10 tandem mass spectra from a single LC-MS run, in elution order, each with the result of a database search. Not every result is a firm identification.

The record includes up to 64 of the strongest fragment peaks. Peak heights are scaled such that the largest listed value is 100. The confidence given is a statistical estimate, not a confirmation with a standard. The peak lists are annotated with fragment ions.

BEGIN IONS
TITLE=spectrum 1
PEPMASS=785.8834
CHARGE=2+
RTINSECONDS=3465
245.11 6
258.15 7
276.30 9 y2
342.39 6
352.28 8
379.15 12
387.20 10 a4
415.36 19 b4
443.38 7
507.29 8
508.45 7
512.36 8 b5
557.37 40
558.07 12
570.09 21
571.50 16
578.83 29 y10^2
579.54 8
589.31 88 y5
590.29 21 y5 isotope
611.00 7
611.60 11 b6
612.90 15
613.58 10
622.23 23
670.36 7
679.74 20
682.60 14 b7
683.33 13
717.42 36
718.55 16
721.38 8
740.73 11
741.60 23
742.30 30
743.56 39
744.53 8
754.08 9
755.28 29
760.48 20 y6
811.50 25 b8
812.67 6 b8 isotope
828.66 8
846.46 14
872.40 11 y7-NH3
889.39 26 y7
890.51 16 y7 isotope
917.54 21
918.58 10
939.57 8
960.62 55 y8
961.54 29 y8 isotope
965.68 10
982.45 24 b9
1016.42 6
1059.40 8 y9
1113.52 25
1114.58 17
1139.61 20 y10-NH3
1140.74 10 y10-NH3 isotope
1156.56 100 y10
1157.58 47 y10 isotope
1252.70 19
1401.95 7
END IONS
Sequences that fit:
  VADEPVAEK[+43.0058]PTDEK, 0.90
Matched intensity: 50% | Bonds covered: 7 of 13 | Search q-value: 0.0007

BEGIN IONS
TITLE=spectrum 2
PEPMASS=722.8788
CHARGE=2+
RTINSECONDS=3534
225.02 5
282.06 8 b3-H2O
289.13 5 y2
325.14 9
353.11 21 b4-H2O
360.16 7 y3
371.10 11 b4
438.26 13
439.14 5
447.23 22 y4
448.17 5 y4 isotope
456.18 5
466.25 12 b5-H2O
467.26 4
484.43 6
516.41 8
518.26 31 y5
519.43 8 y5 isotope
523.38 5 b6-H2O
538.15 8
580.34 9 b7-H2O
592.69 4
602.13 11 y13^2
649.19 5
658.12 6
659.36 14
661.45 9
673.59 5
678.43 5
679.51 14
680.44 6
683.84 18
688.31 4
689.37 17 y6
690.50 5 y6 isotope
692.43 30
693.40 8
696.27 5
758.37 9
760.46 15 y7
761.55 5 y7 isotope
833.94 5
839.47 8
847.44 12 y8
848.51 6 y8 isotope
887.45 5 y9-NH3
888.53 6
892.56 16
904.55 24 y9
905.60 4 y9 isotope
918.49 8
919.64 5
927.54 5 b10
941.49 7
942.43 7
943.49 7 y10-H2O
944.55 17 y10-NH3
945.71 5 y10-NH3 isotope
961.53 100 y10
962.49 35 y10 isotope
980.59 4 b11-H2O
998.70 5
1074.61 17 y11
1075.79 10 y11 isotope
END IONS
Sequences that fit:
  EIGAIGGSAK[+43.0058]ASANR, 0.90
Matched intensity: 62% | Bonds covered: 11 of 14 | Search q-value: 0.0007

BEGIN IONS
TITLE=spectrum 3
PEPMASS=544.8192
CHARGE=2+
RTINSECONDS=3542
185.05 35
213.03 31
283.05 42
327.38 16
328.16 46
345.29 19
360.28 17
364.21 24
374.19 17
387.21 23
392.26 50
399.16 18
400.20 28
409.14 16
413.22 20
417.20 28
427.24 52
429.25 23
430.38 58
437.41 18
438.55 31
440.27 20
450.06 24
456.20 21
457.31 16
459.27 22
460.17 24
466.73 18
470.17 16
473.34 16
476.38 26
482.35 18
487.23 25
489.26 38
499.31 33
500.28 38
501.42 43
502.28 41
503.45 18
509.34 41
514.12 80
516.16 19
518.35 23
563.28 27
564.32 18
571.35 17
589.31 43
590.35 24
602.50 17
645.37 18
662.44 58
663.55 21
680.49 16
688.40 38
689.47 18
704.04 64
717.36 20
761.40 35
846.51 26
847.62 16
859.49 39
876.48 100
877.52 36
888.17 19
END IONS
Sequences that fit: no confident match

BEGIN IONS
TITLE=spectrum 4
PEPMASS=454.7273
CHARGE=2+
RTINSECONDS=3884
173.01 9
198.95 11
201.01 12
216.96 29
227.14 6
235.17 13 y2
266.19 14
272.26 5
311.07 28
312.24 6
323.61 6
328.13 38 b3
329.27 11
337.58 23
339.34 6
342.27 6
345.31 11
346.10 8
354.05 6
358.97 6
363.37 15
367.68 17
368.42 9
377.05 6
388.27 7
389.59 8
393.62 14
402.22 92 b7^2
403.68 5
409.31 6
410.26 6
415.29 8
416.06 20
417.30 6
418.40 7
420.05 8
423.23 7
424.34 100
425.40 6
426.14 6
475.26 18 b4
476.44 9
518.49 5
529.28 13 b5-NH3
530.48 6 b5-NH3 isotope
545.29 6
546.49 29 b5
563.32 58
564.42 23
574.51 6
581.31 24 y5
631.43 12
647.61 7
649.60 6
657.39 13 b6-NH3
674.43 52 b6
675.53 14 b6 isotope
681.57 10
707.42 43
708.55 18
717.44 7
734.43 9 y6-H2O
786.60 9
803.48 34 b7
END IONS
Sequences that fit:
  GVK[+43.0058]FAQES, 0.80
  [+43.0058]-GVKFAQES, 0.10

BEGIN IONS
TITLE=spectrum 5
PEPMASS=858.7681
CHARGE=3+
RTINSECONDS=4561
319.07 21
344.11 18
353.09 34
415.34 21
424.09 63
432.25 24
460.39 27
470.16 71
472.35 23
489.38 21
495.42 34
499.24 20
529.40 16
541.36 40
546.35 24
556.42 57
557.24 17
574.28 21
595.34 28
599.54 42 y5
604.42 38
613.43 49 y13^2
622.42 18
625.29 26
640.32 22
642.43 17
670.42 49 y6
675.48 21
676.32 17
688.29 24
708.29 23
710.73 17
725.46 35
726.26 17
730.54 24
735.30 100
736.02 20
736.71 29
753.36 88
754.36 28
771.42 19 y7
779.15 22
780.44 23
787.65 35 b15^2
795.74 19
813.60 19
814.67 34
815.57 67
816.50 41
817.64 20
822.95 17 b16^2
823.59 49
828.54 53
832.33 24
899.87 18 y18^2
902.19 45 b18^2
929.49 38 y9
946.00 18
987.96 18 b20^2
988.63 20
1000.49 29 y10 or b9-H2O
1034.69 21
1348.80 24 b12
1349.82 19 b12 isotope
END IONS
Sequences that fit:
  GFLQSDQELKSDPGAAGTTAPIVDR as its M+1 isotope, 0.90
Matched intensity: 20% | Bonds covered: 7 of 24 | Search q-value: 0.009

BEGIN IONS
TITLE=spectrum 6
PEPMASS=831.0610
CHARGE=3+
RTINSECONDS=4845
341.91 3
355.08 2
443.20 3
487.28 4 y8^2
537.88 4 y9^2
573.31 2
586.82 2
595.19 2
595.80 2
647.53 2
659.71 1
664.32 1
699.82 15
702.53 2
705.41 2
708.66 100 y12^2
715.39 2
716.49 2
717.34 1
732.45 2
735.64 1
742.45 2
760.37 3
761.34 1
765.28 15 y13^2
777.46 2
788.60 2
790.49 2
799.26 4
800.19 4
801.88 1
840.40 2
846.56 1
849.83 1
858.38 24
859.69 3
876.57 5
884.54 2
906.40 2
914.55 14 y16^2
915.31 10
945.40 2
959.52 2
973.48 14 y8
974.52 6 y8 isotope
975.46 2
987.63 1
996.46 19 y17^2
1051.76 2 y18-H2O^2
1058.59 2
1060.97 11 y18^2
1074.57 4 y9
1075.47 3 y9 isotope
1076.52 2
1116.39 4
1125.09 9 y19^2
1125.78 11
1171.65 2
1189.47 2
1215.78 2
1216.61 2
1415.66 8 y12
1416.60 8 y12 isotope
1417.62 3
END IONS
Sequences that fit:
  [+43.0058]-KAEEYLVSIPEDTPSSEFNHR, 0.45
  K[+43.0058]AEEYLVSIPEDTPSSEFNHR, 0.45

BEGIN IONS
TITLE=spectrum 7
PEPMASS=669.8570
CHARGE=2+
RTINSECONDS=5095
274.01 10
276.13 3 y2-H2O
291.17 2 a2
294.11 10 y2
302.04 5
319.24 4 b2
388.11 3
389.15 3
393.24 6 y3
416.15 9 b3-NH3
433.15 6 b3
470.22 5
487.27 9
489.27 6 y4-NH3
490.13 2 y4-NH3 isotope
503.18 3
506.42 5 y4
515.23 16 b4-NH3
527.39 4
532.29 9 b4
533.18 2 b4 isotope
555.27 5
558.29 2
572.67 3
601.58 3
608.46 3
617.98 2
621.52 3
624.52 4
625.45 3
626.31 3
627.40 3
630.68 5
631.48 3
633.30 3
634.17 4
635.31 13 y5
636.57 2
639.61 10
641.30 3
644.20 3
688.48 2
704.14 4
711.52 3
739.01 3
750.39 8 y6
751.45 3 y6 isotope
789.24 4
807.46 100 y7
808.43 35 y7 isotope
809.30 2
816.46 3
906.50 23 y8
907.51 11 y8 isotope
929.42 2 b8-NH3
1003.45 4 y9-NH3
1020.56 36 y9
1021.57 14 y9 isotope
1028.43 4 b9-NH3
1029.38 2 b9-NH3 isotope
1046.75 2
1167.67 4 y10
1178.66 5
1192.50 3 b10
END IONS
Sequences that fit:
  K[+43.0058]FNVGDEIVFK, 0.75
  [+43.0058]-KFNVGDEIVFK, 0.15

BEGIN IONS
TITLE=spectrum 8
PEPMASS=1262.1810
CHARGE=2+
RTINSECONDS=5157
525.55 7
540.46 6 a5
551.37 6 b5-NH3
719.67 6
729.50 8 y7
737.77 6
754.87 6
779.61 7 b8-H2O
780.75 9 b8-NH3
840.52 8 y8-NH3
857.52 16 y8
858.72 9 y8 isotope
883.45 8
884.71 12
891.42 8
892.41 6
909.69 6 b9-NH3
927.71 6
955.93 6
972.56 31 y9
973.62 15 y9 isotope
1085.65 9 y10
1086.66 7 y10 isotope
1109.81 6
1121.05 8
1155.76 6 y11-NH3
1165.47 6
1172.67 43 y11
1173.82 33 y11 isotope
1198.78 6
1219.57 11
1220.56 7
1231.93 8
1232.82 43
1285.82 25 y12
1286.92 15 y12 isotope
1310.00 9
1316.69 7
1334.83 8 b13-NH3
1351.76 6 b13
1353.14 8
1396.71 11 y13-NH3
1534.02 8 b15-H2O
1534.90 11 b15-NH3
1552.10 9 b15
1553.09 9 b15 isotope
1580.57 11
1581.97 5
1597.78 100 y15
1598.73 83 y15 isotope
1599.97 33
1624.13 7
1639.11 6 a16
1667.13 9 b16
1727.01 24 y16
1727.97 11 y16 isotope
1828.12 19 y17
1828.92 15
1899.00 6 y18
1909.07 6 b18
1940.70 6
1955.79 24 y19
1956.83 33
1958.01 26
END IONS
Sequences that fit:
  AVLK[+43.0058]IGATEPSQLSIDQNAQGLAR, 0.85
Matched intensity: 65% | Bonds covered: 12 of 23

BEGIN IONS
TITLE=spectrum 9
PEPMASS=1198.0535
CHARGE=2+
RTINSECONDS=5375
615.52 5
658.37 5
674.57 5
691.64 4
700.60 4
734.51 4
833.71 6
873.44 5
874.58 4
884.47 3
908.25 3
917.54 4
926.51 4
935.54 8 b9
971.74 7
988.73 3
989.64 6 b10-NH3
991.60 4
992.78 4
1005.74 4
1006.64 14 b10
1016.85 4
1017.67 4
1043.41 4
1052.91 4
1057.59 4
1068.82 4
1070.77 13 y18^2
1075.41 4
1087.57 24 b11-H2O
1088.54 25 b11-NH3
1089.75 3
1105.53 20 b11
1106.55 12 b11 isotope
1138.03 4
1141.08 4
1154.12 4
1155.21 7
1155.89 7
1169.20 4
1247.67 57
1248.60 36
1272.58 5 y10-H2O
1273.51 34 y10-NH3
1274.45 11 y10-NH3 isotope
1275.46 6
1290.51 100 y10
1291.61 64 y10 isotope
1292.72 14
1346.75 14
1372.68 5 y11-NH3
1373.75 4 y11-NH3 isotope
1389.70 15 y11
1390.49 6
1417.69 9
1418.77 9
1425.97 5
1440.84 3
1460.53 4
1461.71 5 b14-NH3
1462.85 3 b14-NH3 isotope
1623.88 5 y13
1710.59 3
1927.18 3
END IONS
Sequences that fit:
  GVVDVTNSYAVPFEEDDK[+43.0058]DPR, 0.35

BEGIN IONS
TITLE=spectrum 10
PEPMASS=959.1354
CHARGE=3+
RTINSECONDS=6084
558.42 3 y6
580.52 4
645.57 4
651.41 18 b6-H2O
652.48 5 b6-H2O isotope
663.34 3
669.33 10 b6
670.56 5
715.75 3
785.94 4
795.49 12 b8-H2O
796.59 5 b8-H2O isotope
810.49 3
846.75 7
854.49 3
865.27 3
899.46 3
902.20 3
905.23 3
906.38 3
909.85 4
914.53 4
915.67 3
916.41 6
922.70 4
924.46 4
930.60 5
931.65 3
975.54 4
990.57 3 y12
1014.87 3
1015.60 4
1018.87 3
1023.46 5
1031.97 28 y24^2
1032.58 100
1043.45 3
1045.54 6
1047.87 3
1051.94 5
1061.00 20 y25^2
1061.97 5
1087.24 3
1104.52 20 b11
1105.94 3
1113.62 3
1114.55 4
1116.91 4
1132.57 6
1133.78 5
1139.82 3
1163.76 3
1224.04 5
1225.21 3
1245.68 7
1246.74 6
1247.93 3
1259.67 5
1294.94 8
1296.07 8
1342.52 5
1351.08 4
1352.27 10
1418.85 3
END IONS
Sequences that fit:
  [+43.0058]-PLWGTASGPPPPLAEGGGAEGSGGSSGAAAIR, 0.35

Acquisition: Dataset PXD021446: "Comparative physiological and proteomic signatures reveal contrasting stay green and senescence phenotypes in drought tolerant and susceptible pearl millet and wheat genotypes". The study covers Triticum aestivum and [Pennisetum] glaucum subsp. monodii. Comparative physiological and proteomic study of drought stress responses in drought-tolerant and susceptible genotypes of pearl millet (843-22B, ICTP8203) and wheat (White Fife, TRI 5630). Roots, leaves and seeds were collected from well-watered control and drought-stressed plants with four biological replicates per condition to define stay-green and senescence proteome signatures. Cleaved with trypsin. MS instrument: LTQ Orbitrap Elite | fragmentation: CID. MS2 resolution: low (0.5 m/z tolerance).